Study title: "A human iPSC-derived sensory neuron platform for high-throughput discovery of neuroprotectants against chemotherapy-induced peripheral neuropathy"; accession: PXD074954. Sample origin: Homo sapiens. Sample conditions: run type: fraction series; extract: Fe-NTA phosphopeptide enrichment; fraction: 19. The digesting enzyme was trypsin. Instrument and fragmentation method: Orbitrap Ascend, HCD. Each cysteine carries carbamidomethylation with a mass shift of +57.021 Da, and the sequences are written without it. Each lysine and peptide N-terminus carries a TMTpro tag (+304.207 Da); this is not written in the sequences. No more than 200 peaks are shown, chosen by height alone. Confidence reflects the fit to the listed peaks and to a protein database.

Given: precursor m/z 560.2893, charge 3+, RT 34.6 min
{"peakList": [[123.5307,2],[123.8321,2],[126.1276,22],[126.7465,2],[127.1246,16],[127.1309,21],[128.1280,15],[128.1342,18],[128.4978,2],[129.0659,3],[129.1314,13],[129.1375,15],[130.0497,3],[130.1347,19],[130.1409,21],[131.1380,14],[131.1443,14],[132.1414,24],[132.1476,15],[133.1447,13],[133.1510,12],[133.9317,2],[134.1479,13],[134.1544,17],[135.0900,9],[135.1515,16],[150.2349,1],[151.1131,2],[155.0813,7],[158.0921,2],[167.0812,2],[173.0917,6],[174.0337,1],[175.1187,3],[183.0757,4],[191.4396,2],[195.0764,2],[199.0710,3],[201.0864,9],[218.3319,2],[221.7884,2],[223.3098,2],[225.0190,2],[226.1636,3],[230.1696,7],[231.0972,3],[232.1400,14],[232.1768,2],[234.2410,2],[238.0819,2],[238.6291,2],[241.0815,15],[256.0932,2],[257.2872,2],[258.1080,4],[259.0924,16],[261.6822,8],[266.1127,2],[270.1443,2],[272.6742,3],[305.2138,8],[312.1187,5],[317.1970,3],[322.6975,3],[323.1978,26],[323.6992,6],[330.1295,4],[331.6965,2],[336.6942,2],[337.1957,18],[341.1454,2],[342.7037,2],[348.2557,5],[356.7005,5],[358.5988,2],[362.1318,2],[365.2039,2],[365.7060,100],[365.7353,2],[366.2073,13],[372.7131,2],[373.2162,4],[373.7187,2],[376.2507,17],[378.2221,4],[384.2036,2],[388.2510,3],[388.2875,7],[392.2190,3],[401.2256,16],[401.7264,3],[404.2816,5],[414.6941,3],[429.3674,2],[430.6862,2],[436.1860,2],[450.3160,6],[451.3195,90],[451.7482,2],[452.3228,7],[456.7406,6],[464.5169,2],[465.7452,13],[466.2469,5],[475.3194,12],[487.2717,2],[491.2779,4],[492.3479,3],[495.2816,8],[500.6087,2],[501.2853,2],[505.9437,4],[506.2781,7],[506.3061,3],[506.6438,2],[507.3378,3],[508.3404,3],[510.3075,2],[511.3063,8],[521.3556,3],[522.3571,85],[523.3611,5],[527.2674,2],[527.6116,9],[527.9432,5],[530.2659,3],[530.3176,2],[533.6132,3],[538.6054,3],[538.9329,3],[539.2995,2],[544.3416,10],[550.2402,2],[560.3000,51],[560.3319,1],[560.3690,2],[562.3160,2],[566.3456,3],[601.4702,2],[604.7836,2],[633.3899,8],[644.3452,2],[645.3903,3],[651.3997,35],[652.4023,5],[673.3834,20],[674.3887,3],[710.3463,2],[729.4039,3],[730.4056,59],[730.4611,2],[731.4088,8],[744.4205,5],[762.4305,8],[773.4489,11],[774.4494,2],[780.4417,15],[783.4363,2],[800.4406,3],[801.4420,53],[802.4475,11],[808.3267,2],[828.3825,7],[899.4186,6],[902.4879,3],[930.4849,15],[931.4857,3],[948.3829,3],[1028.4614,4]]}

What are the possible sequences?
AVS(+79.97)EGAEEAK [0.99]

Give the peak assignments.
126.13 -> tag reporter; 127.12 -> tag reporter; 127.13 -> tag reporter; 128.13 -> tag reporter; 128.13 -> tag reporter; 129.07 -> int(GA); 129.13 -> tag reporter; 129.14 -> tag reporter; 130.13 -> tag reporter; 130.14 -> tag reporter; 131.14 -> tag reporter; 131.14 -> tag reporter; 132.14 -> tag reporter; 132.15 -> tag reporter; 133.14 -> tag reporter; 133.15 -> tag reporter; 134.15 -> tag reporter; 134.15 -> tag reporter; 135.15 -> tag reporter; 173.09 -> int(AE-CO); 183.08 -> int(AE-H2O); 201.09 -> int(AE); 226.16 -> y1++; 231.10 -> int(EE-CO); 241.08 -> int(EE-H2O); 258.11 -> int(EGA); 259.09 -> int(EE); 261.68 -> y2++; 305.21 -> intact tag; 312.12 -> int(AEE-H2O); 317.20 -> y3-H2O++; 330.13 -> int(AEE); 348.26 -> a1; 376.25 -> b1; 451.32 -> y1; 452.32 -> y1 isotope; 475.32 -> b2; 522.36 -> y2; 523.36 -> y2 isotope; 544.34 -> b3-H3PO4; 633.39 -> y3-H2O; 651.40 -> y3; 652.40 -> y3 isotope; 673.38 -> b4-H3PO4; 674.39 -> b4-H3PO4 isotope; 730.41 -> b5-H3PO4; 731.41 -> b5-H3PO4 isotope; 762.43 -> y4-H2O; 780.44 -> y4; 801.44 -> b6-H3PO4; 802.45 -> b6-H3PO4 isotope; 828.38 -> b5; 899.42 -> b6; 930.48 -> b7-H3PO4; 931.49 -> b7-H3PO4 isotope; 1028.46 -> b7

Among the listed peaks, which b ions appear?
b1, b2, b5, b6 and b7.